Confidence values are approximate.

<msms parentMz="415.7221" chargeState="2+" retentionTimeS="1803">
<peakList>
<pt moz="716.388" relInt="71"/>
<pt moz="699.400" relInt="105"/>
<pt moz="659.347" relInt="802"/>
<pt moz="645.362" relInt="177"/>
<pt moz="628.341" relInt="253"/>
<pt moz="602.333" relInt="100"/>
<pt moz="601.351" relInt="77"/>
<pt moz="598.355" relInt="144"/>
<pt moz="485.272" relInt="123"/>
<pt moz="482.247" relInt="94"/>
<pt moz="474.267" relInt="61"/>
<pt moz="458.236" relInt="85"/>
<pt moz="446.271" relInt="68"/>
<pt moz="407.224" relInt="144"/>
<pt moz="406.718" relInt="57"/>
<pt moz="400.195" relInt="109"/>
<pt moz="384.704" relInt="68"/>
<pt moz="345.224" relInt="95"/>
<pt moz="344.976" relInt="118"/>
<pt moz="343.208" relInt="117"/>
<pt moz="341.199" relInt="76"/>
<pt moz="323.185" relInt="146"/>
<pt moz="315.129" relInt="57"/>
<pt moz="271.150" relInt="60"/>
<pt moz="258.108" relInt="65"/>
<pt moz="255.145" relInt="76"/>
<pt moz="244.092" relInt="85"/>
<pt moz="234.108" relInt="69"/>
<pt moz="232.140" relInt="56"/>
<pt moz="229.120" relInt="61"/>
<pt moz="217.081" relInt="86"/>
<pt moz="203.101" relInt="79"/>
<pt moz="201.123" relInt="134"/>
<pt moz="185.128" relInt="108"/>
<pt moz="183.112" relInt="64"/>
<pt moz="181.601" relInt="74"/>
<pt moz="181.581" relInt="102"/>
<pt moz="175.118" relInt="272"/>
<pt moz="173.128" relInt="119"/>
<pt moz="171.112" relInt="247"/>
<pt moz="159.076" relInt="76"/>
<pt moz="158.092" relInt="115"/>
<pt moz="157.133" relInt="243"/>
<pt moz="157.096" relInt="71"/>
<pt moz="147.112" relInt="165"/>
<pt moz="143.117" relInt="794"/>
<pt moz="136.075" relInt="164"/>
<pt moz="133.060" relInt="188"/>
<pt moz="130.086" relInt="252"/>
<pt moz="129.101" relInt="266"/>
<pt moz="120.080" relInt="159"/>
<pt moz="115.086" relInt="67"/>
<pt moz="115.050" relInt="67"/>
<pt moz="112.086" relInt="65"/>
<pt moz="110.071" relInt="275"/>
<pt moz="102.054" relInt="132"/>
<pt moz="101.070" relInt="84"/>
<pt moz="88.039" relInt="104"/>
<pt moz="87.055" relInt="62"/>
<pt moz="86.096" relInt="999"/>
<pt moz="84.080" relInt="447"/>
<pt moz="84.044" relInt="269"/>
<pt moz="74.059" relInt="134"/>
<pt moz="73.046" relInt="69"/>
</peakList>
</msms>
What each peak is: y1+ at 175.12 | y3+ at 343.21 | y4+ at 458.24 | y6+ at 628.34 | b2+ at 203.10 | y1-NH3+ at 158.09 | y2-NH3+ at 255.15 | a1+ at 74.06 | precursor-H2O++ at 406.72 | imm(L/I) at 86.10 | imm(D) at 88.04 | imm(R-NH3) at 112.09
Peptide candidates:
1. TTGLDAPR (confidence 50%)
2. another sequence or form (confidence 50%)

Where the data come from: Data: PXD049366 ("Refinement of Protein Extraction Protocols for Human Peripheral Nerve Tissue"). The sample material stems from Homo sapiens. Sample details: material: sural nerve tissue, fresh frozen; extract: RIPA buffer then 8 M urea, Bullet Blender; dose: 10000 µg tissue. Enzyme used for proteolysis: trypsin. The measurements used Orbitrap Eclipse as the mass spectrometer and HCD for fragmentation.